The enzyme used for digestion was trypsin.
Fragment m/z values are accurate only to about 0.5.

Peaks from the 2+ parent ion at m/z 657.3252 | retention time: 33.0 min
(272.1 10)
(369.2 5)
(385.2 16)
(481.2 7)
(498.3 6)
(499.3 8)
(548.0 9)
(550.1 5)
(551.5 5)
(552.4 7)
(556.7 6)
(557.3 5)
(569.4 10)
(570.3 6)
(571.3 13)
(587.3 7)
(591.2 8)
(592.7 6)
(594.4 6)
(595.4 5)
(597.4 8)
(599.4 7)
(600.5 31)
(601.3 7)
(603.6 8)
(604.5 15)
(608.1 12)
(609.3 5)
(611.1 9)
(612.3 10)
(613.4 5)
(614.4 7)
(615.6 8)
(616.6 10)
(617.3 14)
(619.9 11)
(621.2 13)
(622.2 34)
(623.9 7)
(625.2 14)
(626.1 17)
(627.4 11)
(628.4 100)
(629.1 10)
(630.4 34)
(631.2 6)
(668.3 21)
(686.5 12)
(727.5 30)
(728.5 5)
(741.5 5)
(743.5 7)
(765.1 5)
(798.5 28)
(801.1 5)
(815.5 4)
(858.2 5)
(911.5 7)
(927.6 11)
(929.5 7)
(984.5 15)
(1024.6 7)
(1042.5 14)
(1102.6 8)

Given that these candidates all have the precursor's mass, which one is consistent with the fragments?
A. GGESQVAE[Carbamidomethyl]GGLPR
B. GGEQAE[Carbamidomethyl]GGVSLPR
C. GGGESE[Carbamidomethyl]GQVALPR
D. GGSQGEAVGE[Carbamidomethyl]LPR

Option D: GGSQGEAVGE[Carbamidomethyl]LPR. For the b and y ions, the match counts are 8 for A, 10 for B, 8 for C and 16 for D.

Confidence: high, 90%
Assignments: [(628.4, "y_5"), (600.5, "y_11^2"), (727.5, "y_6"), (798.5, "y_7"), (668.3, "b_8-H2O"), (385.2, "y_3"), (984.5, "y_9"), (1042.5, "b_11"), (571.3, "y_4"), (686.5, "b_8"), (927.6, "y_8"), (619.9, "y_12-H2O^2"), (272.1, "y_2"), (629.1, "y_12^2"), (548.0, "y_10-H2O^2"), (499.3, "b_6-NH3"), (587.3, "b_7"), (911.5, "b_10-H2O"), (929.5, "b_10"), (743.5, "b_9"), (1024.6, "b_11-H2O"), (498.3, "b_6-H2O"), (728.5, "y_6 13C"), (369.2, "b_5-H2O")]